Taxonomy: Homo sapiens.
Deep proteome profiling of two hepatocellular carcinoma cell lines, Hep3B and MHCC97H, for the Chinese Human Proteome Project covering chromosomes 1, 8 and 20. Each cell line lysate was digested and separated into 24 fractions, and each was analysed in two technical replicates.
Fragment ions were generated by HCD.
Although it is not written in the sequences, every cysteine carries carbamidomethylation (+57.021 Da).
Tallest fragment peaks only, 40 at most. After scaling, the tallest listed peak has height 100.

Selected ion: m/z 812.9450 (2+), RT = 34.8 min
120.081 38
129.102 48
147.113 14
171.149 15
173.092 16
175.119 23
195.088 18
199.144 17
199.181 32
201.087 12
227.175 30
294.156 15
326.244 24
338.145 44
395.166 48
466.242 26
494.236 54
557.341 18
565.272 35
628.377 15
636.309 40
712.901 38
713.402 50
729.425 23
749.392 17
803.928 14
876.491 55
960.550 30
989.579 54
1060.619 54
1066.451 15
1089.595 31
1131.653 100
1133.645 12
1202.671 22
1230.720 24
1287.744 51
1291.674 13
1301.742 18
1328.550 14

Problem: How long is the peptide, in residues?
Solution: Its length is 16 residues.

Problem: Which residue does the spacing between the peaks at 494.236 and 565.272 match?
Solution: Delta = 71.036; match: alanine (A) (residue mass 71.037).

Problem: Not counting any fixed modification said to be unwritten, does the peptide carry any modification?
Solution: No, none to report.

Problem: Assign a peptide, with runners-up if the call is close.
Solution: AEHGVAALFTAPTAIR
Posterior probability: 99%

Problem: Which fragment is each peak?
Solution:
m/z 120.081: immonium F
m/z 173.092: a2
m/z 175.119: y1
m/z 195.088: internal HG
m/z 201.087: b2
m/z 294.156: internal HGV
m/z 338.145: b3
m/z 395.166: b4
m/z 466.242: a5
m/z 494.236: b5
m/z 557.341: y5
m/z 565.272: b6
m/z 628.377: y6
m/z 636.309: b7
m/z 712.901: y14++
m/z 713.402: y14++ M+1
m/z 729.425: y7
m/z 749.392: b8
m/z 876.491: y8
m/z 989.579: y9
m/z 1060.619: y10
m/z 1131.653: y11
m/z 1230.720: y12
m/z 1287.744: y13

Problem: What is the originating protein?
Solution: Acyl-CoA synthetase short-chain family member 3, mitochondrial (ACSS3, Q9H6R3), residues 383 to 398.

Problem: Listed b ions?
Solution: b2, b3, b4, b5, b6, b7 and b8.

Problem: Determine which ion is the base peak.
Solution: The peak at m/z 1131.653 is the ion y11, which here means the last 11 residues (AALFTAPTAIR), charge 1+.